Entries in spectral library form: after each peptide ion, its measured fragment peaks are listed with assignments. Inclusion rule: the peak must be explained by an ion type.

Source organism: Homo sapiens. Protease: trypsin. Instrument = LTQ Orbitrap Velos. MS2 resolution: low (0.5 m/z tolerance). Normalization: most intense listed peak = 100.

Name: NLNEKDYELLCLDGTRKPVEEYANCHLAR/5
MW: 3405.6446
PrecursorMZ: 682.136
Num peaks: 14
560.41 22 b9++
615.45 45 y16+++
653.77 58 y17+++
668.22 12 b11++
691.55 37 y18+++
714.35 4 b6
726.15 100 y19+++
735.08 16 b19+++
763.64 47 y20+++
801.16 25 y21+++
1006.24 15 b8
1007.25 9 b8 isotope
1119.37 17 b9
1120.36 9 b9 isotope
Certainty: very high